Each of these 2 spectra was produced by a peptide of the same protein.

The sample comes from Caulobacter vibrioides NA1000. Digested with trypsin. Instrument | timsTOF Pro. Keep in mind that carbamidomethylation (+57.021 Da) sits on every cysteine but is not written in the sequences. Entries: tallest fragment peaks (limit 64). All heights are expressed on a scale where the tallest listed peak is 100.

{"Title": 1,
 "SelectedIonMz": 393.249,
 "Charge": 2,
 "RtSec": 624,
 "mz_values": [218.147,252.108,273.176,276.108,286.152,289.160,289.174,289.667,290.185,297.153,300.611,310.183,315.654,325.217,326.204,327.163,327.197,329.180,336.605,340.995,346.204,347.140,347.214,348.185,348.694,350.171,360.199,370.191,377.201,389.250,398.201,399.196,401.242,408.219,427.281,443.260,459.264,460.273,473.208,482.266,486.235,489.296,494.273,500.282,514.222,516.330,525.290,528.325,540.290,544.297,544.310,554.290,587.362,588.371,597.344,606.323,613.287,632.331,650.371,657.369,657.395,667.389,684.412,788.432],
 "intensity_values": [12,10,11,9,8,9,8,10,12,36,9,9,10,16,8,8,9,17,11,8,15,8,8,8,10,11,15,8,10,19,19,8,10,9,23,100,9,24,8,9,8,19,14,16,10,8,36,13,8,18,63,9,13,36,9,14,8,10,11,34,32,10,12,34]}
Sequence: KITPQAK (very high, 99%)
Annotation: 218.147 -> y2; 297.153 -> internal PQA; 325.217 -> b3-H2O; 326.204 -> b3-NH3; 327.163 -> internal TPQ; 329.180 -> y3-NH3; 346.204 -> y3; 398.201 -> internal TPQA; 443.260 -> y4; 544.310 -> y5; 657.395 -> y6

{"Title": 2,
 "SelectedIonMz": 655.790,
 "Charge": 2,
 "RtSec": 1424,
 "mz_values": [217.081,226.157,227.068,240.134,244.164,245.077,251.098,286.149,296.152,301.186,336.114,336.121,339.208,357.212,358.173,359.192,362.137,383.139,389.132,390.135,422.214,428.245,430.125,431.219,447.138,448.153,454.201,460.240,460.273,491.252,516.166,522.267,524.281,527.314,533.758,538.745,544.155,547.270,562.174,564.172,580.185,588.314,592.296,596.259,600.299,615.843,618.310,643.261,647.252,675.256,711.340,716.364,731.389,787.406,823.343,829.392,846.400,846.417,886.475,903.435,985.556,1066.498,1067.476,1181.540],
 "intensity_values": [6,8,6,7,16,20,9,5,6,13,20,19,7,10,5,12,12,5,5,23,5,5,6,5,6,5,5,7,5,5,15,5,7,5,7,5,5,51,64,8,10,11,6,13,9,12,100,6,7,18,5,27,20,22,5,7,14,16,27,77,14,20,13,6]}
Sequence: EDYGDIASTDPK (very high, 99%)
Annotation: 217.081 -> a2; 227.068 -> b2-H2O; 244.164 -> y2; 245.077 -> b2; 359.192 -> y3; 390.135 -> b3-H2O; 460.240 -> y4; 533.758 -> y10 2+; 547.270 -> y5; 562.174 -> b5-H2O; 580.185 -> b5; 600.299 -> y6-H2O; 618.310 -> y6; 675.256 -> b6-H2O; 731.389 -> y7; 829.392 -> y8-NH3; 846.417 -> y8; 903.435 -> y9; 1066.498 -> y10; 1181.540 -> y11

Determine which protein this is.
TonB-dependent outer membrane receptor (CCNA_02792, A0A0H3CBJ1).

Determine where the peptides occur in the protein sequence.
EDYGDIASTDPK (696-707), KITPQAK (908-914).

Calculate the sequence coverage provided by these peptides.
A total of 19 of 1028 residues (2%).